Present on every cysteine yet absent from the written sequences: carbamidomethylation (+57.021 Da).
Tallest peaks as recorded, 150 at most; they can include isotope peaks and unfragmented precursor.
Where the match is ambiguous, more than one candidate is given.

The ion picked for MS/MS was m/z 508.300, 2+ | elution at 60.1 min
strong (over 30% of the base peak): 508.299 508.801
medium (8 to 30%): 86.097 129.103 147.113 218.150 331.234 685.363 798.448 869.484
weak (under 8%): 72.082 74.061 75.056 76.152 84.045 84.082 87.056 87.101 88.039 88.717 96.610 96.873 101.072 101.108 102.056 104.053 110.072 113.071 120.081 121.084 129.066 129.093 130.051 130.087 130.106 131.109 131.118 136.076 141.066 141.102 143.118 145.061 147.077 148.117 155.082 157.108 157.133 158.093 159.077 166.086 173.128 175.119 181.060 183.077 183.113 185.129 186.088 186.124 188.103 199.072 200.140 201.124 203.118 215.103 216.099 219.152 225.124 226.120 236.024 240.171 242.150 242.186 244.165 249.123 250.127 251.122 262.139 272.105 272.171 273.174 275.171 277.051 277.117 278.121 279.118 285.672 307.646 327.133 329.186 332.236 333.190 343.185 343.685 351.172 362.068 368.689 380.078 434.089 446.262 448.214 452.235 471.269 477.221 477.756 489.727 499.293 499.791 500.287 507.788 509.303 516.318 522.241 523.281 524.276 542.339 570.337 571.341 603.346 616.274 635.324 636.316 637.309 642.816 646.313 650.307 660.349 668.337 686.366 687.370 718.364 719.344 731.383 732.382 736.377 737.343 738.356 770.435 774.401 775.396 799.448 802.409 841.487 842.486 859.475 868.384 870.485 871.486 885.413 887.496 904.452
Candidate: RSQVVDLAK
Estimated probability: 0.99
Mods: none
Elemental formula: C43H78N14O14
Bonds covered: 5 of 8
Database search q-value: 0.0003
Precursor neutral mass: 1014.585 Da
Residues the ladder does not order: R1-V4
Assignments: 508.299: prec^2, 508.801: prec^2 M+1, 685.363: b6, 147.113: y1, 129.103: y1-H2O, 86.097: L/I immonium, 869.484: b8, 331.234: y3, 798.448: b7, 218.150: y2, 130.087: y1-NH3, 509.303: prec^2 M+2, 84.082: K-NH3 immonium, 686.366: b6 M+1, 870.485: b8 M+1, 841.487: y8-H2O, 72.082: V immonium, 499.791: prec-NH3^2, 799.448: b7 M+1, 200.140: y2-H2O, 343.185: b6^2, 570.337: b5, 471.269: b4, 446.262: y4, 332.236: y3 M+1, 84.045: Q-NH3 immonium, 571.341: b5 M+1, 285.672: b5^2, 542.339: a5, 668.337: b6-NH3, 215.103: VD internal, 101.072: Q immonium, 148.117: y1 M+1, 842.486: y8-H2O M+1, 216.099: SQ internal, 101.108: K immonium, 687.370: b6 M+2, 499.293: prec-H2O^2, 201.124: y2-NH3, 188.103: SQ-CO internal, 130.106: y1-H2O M+1, 87.101: L/I immonium M+1, 88.039: D immonium, 219.152: y2 M+1, 185.129: LA internal, 871.486: b8 M+2, 343.685: b6^2 M+1, 157.133: LA-CO internal

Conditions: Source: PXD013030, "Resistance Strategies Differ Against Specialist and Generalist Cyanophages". The protease used was trypsin. Instrument used: Q Exactive. Fragmentation used: HCD.